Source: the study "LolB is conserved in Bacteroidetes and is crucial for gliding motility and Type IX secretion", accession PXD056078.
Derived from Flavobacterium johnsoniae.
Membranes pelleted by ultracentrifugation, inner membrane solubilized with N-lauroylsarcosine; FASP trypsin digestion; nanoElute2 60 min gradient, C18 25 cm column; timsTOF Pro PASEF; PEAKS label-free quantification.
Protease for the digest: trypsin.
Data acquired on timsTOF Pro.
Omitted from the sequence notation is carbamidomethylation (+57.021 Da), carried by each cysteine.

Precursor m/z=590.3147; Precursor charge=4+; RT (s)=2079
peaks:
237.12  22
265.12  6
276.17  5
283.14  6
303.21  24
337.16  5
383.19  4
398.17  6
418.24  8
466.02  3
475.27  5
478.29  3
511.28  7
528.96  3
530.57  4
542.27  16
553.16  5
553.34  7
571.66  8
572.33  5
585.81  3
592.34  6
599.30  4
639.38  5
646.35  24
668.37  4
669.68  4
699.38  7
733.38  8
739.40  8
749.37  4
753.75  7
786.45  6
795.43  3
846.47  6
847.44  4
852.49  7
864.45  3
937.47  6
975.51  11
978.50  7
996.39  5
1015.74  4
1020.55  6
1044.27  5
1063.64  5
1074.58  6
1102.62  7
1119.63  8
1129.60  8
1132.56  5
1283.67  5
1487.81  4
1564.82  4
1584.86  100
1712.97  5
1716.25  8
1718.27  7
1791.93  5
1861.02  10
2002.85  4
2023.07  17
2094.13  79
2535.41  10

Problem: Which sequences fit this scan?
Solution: TYAYFKPGIDKVEISDLDKR
Estimated confidence: 0.99
Next best: none found

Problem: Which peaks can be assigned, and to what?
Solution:
| m/z | ion |
|---|---|
| 303.21 | y2 |
| 418.24 | y3 |
| 646.35 | y5 |
| 733.38 | y6 |
| 846.47 | y7 |
| 975.51 | y8 |
| 1074.58 | y9 |
| 1487.81 | y13 |
| 1584.86 | y14 |
| 528.96 | y14^3 |
| 1712.97 | y15 |
| 571.66 | y15^3 |
| 2023.07 | y17 |
| 2094.13 | y18 |
| 265.12 | b2 |
| 237.12 | a2 |
| 585.81 | p-H2O^4 |
| 276.17 | int(FK) |
| 383.19 | int(PGID) |
| 398.17 | int(YAY) |

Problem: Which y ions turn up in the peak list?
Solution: y2, y3, y5, y6, y7, y8, y9, y13, y14, y15, y17 and y18.